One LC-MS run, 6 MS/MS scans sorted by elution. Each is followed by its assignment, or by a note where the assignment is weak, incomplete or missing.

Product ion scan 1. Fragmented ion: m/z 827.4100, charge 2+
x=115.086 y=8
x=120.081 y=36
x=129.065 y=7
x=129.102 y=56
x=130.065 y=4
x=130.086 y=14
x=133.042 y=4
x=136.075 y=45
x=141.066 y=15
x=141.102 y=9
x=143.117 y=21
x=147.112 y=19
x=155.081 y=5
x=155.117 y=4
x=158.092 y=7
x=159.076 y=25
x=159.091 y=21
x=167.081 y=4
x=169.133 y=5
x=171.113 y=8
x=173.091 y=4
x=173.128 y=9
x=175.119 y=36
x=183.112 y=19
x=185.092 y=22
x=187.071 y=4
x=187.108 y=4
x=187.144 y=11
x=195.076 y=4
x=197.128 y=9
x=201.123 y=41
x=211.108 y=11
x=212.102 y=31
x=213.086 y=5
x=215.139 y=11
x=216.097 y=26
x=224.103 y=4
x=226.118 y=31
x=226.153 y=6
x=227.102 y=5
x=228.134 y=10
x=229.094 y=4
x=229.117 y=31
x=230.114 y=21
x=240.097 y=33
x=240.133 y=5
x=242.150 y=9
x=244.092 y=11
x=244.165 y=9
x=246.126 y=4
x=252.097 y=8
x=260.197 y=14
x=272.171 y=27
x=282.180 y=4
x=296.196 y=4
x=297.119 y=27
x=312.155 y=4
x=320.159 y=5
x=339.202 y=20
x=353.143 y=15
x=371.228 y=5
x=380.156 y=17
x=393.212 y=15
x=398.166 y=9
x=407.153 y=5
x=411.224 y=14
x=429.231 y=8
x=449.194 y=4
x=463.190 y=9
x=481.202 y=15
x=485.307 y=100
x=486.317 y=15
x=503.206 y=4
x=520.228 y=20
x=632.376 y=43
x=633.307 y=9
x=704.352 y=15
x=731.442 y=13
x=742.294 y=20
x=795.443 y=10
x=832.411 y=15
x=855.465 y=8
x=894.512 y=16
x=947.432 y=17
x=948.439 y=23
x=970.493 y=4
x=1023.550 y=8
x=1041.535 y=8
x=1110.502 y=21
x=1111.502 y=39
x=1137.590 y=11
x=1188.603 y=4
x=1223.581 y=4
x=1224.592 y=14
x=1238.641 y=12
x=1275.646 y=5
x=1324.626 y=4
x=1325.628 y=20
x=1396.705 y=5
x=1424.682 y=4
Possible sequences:
* EVVTLYDQALANC[+57.0215]R selected as M+2 (99%)
Calculated mass: 1650.8036 Da
Protein: Ancillary SecYEG translocon subunit/Cell division coordinator CpoB TPR domain-containing protein (PTTT1_LOCUS40131, A0A8J9SBI4)
Residues the ladder does not order: E1-V2, N12-C13
Matched peaks: 136.075 is immonium Y, 201.123 is a2, 1111.502 is y9 13C, 175.119 is y1, 229.117 is b2, 948.439 is y8 13C, 1110.502 is y9, 1325.628 is y11 13C, 520.228 is y4, 947.432 is y8, 832.411 is y7, 704.352 is y6, 411.224 is b4-H2O, 1224.592 is y10 13C, 211.108 is b2-H2O, 633.307 is y5, 429.231 is b4, 158.092 is y1-NH3, 407.153 is int(YDQ), 1223.581 is y10, 449.194 is y3, 503.206 is y4-NH3, 1324.626 is y11, 133.042 is immonium C(cam)

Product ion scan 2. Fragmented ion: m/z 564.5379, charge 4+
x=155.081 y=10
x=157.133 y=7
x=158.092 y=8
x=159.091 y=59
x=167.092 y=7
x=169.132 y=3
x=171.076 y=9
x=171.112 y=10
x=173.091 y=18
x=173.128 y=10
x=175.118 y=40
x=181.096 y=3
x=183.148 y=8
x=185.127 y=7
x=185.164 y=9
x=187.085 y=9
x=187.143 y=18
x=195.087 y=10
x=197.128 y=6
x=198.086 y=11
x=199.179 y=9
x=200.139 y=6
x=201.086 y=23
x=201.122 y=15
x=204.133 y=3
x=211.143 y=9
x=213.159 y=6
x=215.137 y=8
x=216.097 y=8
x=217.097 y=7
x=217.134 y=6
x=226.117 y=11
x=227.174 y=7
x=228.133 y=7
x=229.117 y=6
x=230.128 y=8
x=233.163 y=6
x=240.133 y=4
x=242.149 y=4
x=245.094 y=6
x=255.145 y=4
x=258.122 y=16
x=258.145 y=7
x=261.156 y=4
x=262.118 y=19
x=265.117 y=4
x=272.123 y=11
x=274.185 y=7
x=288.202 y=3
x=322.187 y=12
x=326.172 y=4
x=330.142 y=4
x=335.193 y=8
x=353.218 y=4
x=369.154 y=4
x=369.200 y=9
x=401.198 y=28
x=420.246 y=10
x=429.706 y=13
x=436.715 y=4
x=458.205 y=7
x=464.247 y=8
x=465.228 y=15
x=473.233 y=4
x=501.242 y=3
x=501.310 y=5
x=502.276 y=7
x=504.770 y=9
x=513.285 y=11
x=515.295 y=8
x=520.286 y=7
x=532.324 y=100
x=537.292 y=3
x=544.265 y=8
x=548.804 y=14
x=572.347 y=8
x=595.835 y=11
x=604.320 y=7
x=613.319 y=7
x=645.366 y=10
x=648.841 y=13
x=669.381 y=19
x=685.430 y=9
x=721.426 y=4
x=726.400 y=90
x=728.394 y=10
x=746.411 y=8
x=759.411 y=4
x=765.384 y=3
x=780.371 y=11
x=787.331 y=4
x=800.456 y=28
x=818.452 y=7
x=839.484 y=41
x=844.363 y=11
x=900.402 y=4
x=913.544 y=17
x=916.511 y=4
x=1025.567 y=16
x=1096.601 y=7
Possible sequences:
* AGPM[+15.9949]NKGDGIAEAWLGHPIFR selected as M+2 (98%)
Calculated mass: 2252.1161 Da
Protein: Photosystem II CP47 reaction center protein (psbB, A0A6B9XNA4)
Residues the ladder does not order: A1-P3, M4-D8, P18-I19
Matched peaks: 532.324 is y4, 726.400 is y6, 159.091 is immonium W, 839.484 is y7, 175.118 is y1, 201.086 is int(AE), 669.381 is y5, 173.091 is int(AE-CO), 258.122 is int(AW), 1025.567 is y8, 548.804 is y9++, 648.841 is y11++, 322.187 is y2, 513.285 is y8++, 226.117 is b3, 272.123 is int(AEA), 844.363 is b9, 420.246 is y7++, 155.081 is int(GP), 171.112 is int(GI), 195.087 is int(GH), 211.143 is int(PI), 504.770 is y8-NH3++, 230.128 is int(AW-CO), 158.092 is y1-NH3, 183.148 is int(PI-CO), 335.193 is y5++, 515.295 is y4-NH3, 458.205 is int(AEAW), 1096.601 is y9, 157.133 is int(IA-CO), 167.092 is int(GH-CO), 613.319 is y10++, 185.127 is int(IA), 217.097 is int(PM[+15.9949]-CO), 604.320 is y10-H2O++, 245.094 is int(PM[+15.9949]), 242.149 is int(GIA), 787.331 is b8

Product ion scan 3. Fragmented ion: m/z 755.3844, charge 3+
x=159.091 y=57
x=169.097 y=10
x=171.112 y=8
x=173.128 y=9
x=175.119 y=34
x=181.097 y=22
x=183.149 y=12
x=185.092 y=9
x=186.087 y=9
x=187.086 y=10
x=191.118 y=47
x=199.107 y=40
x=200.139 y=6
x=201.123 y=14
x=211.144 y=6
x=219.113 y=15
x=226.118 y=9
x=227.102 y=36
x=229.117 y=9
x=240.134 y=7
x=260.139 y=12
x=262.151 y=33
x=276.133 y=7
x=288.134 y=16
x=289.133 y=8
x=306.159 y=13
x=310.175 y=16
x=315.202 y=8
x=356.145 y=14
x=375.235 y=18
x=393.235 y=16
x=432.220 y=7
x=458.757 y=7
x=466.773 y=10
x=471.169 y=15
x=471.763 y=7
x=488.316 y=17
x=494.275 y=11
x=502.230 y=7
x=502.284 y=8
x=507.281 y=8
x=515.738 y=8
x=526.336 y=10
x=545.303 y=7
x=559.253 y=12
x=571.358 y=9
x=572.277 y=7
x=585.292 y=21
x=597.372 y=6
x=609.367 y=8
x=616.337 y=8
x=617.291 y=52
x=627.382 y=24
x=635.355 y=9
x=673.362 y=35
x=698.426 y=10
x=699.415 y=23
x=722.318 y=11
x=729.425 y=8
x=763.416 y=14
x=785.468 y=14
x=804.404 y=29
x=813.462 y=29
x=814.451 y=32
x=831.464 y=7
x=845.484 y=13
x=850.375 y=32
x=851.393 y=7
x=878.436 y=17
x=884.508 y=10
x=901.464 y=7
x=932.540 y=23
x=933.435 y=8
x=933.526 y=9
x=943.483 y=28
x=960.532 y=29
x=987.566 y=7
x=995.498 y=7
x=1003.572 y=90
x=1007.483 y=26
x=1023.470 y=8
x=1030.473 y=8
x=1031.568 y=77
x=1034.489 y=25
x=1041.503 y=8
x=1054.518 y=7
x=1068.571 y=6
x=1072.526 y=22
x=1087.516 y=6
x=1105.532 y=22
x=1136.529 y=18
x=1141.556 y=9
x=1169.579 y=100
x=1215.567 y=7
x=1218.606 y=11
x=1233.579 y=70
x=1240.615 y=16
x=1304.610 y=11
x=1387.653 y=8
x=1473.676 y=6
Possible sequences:
* GGAK[+42.0470]GLTWFAPEEDQM[+15.9949]LLSR (85%)
Calculated mass: 2263.1307 Da
Protein: ATP-dependent zinc metalloprotease FtsH (ftsH, A0A6B9XNC3)
Residues the ladder does not order: G1-A3, K4-L6
Matched peaks: 1169.579 is y10-CH4SO, 1003.572 is a10, 1031.568 is b10, 1233.579 is y10, 159.091 is immonium W, 617.291 is y10++, 175.119 is y1, 262.151 is y2, 960.532 is b9, 813.462 is b8, 943.483 is y8-CH4SO, 1007.483 is y8, 627.382 is b7, 932.540 is a9, 699.415 is y6-CH4SO, 1072.526 is y9-CH4SO, 585.292 is y10-CH4SO++, 1136.529 is y9, 375.235 is y3, 878.436 is y7, 488.316 is y4, 1240.615 is y11-CH4SO, 471.169 is int(PEED), 356.145 is int(PEE), 785.468 is a8, 763.416 is y6, 1304.610 is y11, 526.336 is b6, 186.087 is b3, 571.358 is y5-CH4SO, 635.355 is y5, 609.367 is b7-H2O, 507.281 is b10-H2O++, 471.763 is b9-H2O++, 1215.567 is y10-H2O

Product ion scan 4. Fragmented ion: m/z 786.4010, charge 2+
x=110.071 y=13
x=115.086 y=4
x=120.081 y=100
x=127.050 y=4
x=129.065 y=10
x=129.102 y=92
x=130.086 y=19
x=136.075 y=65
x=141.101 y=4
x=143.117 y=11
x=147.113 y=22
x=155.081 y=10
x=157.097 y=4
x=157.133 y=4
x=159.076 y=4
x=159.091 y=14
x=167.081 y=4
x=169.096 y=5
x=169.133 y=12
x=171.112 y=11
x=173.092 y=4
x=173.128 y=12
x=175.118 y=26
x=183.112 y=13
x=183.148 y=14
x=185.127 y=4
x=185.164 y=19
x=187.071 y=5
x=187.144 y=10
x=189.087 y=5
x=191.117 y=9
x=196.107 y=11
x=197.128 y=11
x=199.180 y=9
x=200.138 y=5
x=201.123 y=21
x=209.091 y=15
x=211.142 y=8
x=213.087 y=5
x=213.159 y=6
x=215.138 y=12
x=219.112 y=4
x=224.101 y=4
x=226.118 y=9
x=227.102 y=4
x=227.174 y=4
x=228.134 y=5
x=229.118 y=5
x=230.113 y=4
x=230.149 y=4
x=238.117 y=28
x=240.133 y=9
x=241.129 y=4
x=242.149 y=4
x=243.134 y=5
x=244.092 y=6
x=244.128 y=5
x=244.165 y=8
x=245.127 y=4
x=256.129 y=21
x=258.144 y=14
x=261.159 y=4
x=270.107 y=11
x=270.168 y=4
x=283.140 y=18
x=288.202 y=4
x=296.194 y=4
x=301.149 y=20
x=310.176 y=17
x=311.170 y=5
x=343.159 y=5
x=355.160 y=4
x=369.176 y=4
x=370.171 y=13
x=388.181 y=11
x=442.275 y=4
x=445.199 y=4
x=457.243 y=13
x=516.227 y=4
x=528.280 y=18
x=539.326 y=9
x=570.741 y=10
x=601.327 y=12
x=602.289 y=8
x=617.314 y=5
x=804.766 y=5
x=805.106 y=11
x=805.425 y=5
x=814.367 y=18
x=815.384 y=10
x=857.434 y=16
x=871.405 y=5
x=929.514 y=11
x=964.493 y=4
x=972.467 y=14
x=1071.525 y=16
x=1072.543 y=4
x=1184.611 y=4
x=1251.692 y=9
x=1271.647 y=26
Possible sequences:
* [+57.0215]-DKSLVDSLEAFYK (50%)
* D[+57.0215]KSLVDSLEAFYK (20%)
* DK[+57.0215]SLVDSLEAFYK (5%)
Matched peaks for the leading candidate: 120.081 is immonium F, 129.102 is y1-H2O, 136.075 is immonium Y, 1271.647 is y11, 147.113 is y1, 301.149 is b2, 130.086 is y1-NH3, 528.280 is y4, 283.140 is b2-H2O, 310.176 is y2, 1071.525 is y9, 857.434 is y7, 972.467 is y8, 457.243 is y3, 370.171 is b3-H2O, 388.181 is b3, 1184.611 is y10

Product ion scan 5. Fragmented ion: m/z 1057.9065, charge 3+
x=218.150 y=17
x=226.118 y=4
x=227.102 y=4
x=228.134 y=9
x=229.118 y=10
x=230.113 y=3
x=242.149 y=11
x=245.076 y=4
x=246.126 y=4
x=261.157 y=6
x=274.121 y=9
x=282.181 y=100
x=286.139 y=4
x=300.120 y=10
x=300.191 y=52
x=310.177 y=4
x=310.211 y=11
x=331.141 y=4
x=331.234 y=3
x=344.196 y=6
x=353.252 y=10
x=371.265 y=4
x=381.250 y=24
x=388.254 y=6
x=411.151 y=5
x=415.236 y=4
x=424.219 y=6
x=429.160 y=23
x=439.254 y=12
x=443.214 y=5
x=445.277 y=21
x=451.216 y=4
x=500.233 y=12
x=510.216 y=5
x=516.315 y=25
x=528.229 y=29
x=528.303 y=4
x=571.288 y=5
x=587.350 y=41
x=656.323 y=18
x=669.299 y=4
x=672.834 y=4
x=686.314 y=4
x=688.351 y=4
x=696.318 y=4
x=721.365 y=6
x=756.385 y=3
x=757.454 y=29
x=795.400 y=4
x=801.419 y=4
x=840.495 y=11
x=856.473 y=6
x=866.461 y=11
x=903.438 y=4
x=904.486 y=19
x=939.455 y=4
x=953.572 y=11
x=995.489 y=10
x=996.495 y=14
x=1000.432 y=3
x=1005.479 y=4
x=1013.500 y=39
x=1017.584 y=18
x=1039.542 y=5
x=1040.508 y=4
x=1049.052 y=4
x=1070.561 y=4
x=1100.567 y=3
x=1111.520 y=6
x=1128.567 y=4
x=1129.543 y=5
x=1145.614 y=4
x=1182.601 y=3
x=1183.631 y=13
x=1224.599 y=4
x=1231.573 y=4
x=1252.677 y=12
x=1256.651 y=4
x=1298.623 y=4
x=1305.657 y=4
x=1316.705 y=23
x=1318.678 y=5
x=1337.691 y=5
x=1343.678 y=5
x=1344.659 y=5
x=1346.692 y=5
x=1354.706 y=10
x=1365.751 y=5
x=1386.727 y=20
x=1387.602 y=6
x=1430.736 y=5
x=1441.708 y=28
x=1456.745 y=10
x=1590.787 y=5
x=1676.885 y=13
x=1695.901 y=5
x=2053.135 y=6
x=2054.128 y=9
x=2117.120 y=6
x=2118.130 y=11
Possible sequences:
* VISVPDSEVKPIFGIC[+57.0215]LGNQLM[+15.9949]GIAAGGIAK selected as M+1 (99%)
Calculated mass: 3169.6879 Da
Protein: Carbamoyl phosphate synthase arginine-specific large chain (PHATRDRAFT_24195, B7GEG8)
Residues the ladder does not order: V1-S3, P5-K10, P11-I15, C16-L17, G18-Q20, G23-I24, A30-K31
Matched peaks: 282.181 is b3-H2O, 300.191 is b3, 587.350 is y7, 757.454 is y9, 528.229 is int(PDSEV), 516.315 is y6, 381.250 is b4-H2O, 429.160 is int(PDSE), 1316.705 is y14, 445.277 is y5, 1386.727 is y27++, 904.486 is y10, 656.323 is int(PDSEVK), 1017.584 is y11, 218.150 is y2, 840.495 is y10-CH4SO, 953.572 is y11-CH4SO, 242.149 is int(QL), 2118.130 is y21 13C, 1354.706 is b26-H2O++, 229.118 is int(EV), 300.120 is int(PDS), 274.121 is int(IC[+57.0215]), 2054.128 is y21-CH4SO 13C, 228.134 is int(GGI), 2053.135 is y21-CH4SO, 388.254 is y4, 2117.120 is y21, 331.141 is int(GIC[+57.0215]), 795.400 is y16++, 415.236 is int(PIFG), 246.126 is int(IC[+57.0215]-CO), 688.351 is int(PIFGIC[+57.0215]), 331.234 is y3

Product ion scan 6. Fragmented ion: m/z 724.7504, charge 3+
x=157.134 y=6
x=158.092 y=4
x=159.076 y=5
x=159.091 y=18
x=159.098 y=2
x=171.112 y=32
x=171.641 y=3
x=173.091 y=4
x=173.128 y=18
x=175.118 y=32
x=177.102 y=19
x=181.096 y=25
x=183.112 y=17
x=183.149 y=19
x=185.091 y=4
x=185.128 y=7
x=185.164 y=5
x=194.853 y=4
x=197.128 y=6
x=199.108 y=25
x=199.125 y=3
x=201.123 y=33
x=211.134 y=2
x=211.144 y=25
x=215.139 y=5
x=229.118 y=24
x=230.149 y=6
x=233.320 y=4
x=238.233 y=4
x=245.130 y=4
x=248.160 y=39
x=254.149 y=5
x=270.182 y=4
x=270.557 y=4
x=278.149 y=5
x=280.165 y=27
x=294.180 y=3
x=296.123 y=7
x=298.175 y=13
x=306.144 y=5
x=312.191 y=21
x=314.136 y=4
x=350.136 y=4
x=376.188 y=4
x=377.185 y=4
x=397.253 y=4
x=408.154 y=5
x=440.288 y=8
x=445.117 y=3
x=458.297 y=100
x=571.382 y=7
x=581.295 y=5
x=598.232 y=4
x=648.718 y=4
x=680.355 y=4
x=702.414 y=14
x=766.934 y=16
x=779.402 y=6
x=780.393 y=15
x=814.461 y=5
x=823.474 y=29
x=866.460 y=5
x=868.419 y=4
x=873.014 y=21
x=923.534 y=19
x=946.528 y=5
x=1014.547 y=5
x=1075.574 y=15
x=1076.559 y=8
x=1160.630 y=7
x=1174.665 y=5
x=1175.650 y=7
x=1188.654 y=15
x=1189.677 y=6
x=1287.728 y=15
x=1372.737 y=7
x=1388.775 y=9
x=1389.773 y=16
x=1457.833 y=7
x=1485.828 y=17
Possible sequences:
* IDPTVIESVYRDIVIPLTK selected as M+1 (99%)
Calculated mass: 2170.2249 Da
Protein: chorismate mutase (PHATRDRAFT_43277, B7FR81)
Residues the ladder does not order: I1-D2, S8-V14, P16-L17, T18-K19
Matched peaks: 458.297 is y4, 248.160 is y2, 201.123 is a2, 823.474 is y14++, 229.118 is b2, 312.191 is int(PLT), 873.014 is y15++, 923.534 is y16++, 766.934 is y13++, 702.414 is y12++, 298.175 is a3, 440.288 is y4-H2O, 571.382 is y5, 296.123 is int(DPT-H2O), 230.149 is y2-H2O, 814.461 is y14-H2O++, 314.136 is int(DPT), 294.180 is int(PLT-H2O)

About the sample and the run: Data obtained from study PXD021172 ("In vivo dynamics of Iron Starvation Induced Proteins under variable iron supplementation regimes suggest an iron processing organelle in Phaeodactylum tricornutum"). Sample origin: Phaeodactylum tricornutum. The protease here was trypsin. Run on Q Exactive Plus.